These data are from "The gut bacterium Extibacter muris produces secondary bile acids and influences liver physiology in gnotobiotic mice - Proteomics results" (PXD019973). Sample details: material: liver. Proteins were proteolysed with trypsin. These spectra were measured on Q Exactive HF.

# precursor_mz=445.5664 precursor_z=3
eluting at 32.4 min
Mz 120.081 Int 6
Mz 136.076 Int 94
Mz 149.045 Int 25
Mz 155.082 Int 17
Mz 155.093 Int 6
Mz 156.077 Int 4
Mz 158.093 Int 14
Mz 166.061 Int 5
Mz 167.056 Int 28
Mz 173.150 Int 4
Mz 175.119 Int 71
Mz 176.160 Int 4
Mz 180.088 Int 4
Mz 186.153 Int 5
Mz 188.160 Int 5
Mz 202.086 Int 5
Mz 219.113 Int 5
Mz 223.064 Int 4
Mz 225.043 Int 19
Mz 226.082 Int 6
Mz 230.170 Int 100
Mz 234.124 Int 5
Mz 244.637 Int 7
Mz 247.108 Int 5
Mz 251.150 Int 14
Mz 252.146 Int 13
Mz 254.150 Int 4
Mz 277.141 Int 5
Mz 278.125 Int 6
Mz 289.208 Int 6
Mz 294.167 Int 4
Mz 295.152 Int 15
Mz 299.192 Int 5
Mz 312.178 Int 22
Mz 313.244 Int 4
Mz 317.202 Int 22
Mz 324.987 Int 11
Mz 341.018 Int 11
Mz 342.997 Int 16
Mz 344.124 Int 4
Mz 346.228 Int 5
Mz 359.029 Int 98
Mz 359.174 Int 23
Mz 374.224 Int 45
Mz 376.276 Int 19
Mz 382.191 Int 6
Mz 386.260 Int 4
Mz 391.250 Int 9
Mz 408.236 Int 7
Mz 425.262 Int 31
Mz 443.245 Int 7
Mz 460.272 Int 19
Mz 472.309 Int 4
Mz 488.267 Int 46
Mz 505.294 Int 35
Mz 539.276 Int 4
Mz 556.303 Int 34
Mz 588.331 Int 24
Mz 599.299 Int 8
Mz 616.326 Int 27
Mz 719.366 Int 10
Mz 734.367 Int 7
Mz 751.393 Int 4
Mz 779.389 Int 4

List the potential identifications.
[TMT6plex]-SGNQYMLHR [confident, 99%]

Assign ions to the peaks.
- y(1), 175.119
- y(2), 312.178
- y(3), 425.262
- y(4), 556.303
- y(5), 719.366
- b(1), 317.202
- b(2), 374.224
- b(3), 488.267
- b(4), 616.326
- b(5), 779.389
- y(1)-NH3, 158.093
- y(2)-H2O, 294.167
- y(2)-NH3, 295.152
- y(3)-NH3, 408.236
- y(4)-NH3, 539.276
- b(4)-NH3, 599.299
- a(1), 289.208
- a(2), 346.228
- a(3), 460.272
- a(4), 588.331
- a(5), 751.393
- LH internal, 251.150
- MLH internal, 382.191
- imm(Y), 136.076
- tag ion, 230.170